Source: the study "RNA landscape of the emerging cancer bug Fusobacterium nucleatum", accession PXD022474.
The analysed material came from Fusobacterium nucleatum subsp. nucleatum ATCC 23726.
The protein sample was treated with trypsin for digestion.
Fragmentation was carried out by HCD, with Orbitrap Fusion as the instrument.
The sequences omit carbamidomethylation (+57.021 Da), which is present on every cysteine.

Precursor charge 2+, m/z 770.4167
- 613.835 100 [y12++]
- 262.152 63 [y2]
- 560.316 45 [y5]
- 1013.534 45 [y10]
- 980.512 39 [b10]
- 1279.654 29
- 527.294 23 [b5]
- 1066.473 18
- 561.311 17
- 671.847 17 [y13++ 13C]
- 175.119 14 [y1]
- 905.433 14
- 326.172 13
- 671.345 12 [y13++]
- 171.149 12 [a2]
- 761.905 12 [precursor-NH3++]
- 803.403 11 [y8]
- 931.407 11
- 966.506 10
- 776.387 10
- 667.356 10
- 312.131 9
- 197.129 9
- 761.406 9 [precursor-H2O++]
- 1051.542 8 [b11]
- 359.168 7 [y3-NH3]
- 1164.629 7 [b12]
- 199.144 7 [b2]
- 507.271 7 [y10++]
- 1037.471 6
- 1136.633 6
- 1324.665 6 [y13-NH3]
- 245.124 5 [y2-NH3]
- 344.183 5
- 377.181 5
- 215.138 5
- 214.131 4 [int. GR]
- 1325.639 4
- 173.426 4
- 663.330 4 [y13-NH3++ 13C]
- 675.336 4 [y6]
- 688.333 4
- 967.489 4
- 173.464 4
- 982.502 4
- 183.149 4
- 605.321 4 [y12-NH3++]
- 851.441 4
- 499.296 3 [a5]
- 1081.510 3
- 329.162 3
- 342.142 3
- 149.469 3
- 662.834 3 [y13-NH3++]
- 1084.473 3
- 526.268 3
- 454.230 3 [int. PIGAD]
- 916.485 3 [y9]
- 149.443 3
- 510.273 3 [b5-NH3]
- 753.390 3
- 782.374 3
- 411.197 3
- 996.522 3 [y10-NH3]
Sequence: VVN[Deamidated]GRPIGADALNSR [0.99]
Modified residues: deamidation on N3
Chemical formula: C64H110N22O22
Calculated monoisotopic mass: 1538.8165 Da
Bond coverage: 11 of 14
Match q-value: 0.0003
From protein: Oxidoreductase, 2-nitropropane dioxygenase family protein (HMPREF0397_0307, D5RAS2)
Protein's organism: Fusobacterium nucleatum